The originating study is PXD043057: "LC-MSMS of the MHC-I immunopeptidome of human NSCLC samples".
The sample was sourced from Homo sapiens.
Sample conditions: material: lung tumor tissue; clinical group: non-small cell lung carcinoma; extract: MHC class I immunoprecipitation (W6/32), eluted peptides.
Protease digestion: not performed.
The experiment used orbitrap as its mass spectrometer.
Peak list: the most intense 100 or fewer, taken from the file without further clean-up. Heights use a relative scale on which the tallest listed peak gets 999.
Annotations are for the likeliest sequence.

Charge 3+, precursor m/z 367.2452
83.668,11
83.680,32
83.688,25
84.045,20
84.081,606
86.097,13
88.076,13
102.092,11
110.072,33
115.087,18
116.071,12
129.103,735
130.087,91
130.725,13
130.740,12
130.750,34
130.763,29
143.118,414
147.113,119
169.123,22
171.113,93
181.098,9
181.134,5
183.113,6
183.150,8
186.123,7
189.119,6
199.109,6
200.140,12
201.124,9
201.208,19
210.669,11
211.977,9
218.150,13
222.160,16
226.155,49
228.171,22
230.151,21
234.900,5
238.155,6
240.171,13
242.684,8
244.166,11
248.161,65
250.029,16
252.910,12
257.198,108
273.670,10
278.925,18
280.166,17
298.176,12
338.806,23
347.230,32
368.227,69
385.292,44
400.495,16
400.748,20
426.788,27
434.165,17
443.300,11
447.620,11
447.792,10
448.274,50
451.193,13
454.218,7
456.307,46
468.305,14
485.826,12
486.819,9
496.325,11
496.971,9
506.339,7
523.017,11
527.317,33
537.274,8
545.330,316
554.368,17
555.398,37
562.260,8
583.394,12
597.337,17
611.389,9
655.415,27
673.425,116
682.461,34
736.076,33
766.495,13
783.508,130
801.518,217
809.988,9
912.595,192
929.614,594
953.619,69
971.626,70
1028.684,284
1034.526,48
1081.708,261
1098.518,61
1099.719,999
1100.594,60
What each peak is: 147.113 is y1 +K, 248.161 is y2 +T, 347.230 is y3 +V, 448.274 is y4 +T, 545.330 is y5 +P, 673.425 is y6 +K, 801.518 is y7 +K, 929.614 is y8 +K, 1028.684 is y9 +V, 171.113 is b2 +AV, 555.398 is b5 +KKK, 426.788 is b8^2+ +PTV, 953.619 is b9 +T, 129.103 is y1-H2O, 130.087 is y1-NH3, 230.151 is y2-H2O, 116.071 is y2-NH3^2+, 527.317 is y5-H2O, 655.415 is y6-H2O, 783.508 is y7-H2O, 912.595 is y8-NH3, 456.307 is y8-H2O^2+, 468.305 is b9-H2O^2+, 143.118 is a2, 1099.719 is precursor, 181.098 is int(PT-H2O), 183.113 is int(TV-H2O), 199.109 is int(PT), 201.124 is int(TV), 226.155 is int(KP), 228.171 is int(VK), 257.198 is int(KK), 280.166 is int(PTV-H2O), 298.176 is int(PTV), 385.292 is int(KKK), 84.081 is imm K-NH3
Potential peptides: {"AVKKKPTVTK": "high"}
Elemental formula: C50H94N14O13
Calculated mass: 1098.7125 Da
Mass error: +1.2 ppm
Intensity explained: 80%
Backbone bonds with an ion: 9 of 9
Residues the ladder does not order: none